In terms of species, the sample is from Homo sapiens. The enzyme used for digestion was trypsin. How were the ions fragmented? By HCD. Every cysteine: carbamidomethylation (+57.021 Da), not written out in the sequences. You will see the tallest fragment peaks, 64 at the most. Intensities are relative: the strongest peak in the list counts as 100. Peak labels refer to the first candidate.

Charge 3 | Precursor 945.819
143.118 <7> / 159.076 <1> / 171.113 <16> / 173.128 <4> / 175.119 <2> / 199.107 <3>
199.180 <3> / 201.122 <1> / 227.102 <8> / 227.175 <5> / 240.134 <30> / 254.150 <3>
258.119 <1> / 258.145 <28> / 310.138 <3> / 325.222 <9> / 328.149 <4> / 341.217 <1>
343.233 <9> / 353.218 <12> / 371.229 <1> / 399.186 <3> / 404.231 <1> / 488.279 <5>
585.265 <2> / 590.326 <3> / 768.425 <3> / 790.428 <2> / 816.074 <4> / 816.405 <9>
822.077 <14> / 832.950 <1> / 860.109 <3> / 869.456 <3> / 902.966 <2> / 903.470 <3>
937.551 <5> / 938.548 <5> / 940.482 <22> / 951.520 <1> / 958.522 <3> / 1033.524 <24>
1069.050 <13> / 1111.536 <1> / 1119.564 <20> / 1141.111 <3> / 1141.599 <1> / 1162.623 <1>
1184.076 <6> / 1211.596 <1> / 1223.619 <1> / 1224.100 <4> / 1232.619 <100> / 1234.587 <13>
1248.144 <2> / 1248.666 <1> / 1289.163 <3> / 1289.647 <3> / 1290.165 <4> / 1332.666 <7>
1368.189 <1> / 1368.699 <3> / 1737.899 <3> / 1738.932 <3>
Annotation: 143.118 is a2, 171.113 is b2, 175.119 is y1, 240.134 is b3-18, 258.145 is b3, 310.138 is int. PET-18, 328.149 is int. PET, 343.233 is a4, 353.218 is b4-18, 371.229 is b4, 399.186 is int. PETA, 404.231 is y7(2+), 488.279 is y9(2+), 585.265 is int. PETAW, 590.326 is y11(2+), 768.425 is y15(2+), 790.428 is y7-17, 860.109 is y24(3+), 903.470 is y17-18(2+), 958.522 is y9-17, 1111.536 is y21-17(2+), 1162.623 is y11-17, 1224.100 is y23-18(2+), 1289.647 is y24(2+), 1368.699 is y26(2+)
Candidate sequences:
1) VASLPETAWGCQGSIVGFPAPAPNRPR | fairly confident, 90%
Elemental formula: C126H195N37O36S; Calculated monoisotopic mass: 2834.4286 Da; Matched intensity: 33%; Measured neutral mass: 2834.435 Da; Residues whose order the peaks leave open: P5-Q12, G13-V16, G17-F18, P19-A20, P21-P26